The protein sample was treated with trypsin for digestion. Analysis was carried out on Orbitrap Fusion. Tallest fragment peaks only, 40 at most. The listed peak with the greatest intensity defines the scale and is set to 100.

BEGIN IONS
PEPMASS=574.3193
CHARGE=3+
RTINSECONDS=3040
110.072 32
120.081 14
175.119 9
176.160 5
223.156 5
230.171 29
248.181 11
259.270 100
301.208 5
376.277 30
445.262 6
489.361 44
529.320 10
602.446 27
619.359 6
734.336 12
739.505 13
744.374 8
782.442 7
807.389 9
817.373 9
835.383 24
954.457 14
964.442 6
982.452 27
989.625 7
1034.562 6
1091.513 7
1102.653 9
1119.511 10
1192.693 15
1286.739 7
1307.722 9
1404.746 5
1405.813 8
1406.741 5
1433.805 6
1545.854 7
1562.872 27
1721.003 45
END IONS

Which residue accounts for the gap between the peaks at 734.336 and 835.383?
Subtraction gives 101.047, which matches the residue mass of threonine (T) (101.048).

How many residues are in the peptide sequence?
10 residues in total.

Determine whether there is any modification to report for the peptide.
Yes. To be listed: a TMT 6/10/11-plex tag on the N-terminus, carbamidomethylation on C4 and a TMT 6/10/11-plex tag on K10.

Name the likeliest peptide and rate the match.
1. [TMT6plex]-SQEC[Carbamidomethyl]TFHILK[TMT6plex] - 99%

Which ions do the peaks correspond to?
* 489.361 = y2
* 110.072 = imm(H)
* 376.277 = y1
* 230.171 = cleaved tag
* 602.446 = y3
* 982.452 = b6
* 835.383 = b5
* 120.081 = imm(F)
* 954.457 = a6
* 739.505 = y4
* 734.336 = b4
* 1119.511 = b7
* 807.389 = a5
* 817.373 = b5-H2O
* 1091.513 = a7
* 445.262 = b2
* 964.442 = b6-H2O
* 1404.746 = y9

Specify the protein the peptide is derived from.
Asparagine synthetase [glutamine-hydrolyzing] 2 (asnH, P42113), residues 15 to 24.

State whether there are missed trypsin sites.
It has none.